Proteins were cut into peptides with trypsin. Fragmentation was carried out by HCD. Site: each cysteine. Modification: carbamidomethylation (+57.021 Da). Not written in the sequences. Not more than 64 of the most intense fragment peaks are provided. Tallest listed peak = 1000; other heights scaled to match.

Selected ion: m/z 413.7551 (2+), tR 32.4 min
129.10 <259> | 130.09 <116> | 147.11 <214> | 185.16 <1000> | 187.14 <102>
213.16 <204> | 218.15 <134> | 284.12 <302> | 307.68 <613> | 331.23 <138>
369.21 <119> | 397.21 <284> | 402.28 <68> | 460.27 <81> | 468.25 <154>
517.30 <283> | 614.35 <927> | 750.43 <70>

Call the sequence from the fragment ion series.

The precursor ion (m/z 413.7551, charge 2+) has a neutral mass of 825.496 Da.

In the y series, reading runs from the C-terminus and begins at water plus a proton (19.018):
y1 147.11: +128.09 = K
y2 218.15: +71.04 = A
y3 331.23: +113.08 = L/I
y4 460.27: +129.04 = E
y5 517.30: +57.03 = G
y6 614.35: +97.05 = P
Mass difference, last y ion to MH+: 212.15 = a gap consistent with L/I + V

What the steps support is <gap 212.15>PGELAK; they leave the rest open. L = Leu or Ile.

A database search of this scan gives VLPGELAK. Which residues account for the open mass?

VL weighs 212.152, for the gap of 212.15.
Whole peptide: calculated 825.496 Da, measured 825.496.

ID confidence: very strong, 99%
Peak identities: 129.10 [y1-H2O], 130.09 [y1-NH3], 147.11 [y1], 185.16 [a2], 213.16 [b2], 218.15 [y2], 284.12 [int PGE], 307.68 [y6(2+)], 331.23 [y3], 397.21 [int LPGE], 460.27 [y4], 468.25 [int PGELA], 517.30 [y5], 614.35 [y6]